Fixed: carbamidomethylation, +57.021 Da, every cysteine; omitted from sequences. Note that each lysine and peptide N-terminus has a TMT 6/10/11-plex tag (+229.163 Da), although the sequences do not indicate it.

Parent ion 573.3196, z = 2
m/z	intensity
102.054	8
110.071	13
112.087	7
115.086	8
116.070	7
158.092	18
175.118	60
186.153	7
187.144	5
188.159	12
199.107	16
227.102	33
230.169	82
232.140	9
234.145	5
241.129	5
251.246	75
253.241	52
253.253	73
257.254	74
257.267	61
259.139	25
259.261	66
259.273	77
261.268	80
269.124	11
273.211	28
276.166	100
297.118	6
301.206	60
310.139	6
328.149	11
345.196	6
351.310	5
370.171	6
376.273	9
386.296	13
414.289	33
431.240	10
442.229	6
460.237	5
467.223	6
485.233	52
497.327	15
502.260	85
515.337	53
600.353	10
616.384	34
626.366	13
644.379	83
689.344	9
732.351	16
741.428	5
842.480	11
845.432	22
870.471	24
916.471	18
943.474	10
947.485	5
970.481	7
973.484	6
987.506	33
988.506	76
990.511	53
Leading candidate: AITEPETR - very high
PTMs: only the fixed ones | Error: -3.9 ppm | Share of listed intensity explained: 47% | Bond coverage: 7 of 7 | Taxon: Mytilus galloprovincialis | Neutral mass: 1144.625 Da
Fragment ions:
imm E 102.05
imm R-NH3 112.09
y1-NH3 158.09
y1 175.12
whole tag 230.17
y2-NH3 259.14
a1 273.21
y2 276.17
b1 301.21
int(TEP-H2O) 310.14
int(TEP) 328.15
a2 386.30
b2 414.29
y4-NH3 485.23
b3-H2O 497.33
y4 502.26
b3 515.34
a4 616.38
b4-H2O 626.37
b4 644.38
y6 732.35
b5 741.43
a6 842.48
y7 845.43
b6 870.47

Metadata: The sample derives from Mytilus galloprovincialis. Recorded for this sample: material: oocytes; multiplexed conditions: seawater control, DMSO 1.5 M, ethylene glycol 1.5 M, each cryoprotectant with flash freezing or monitored slow freezing; fraction: 1. Proteolysis: trypsin. The spectra were recorded on LTQ Orbitrap Elite.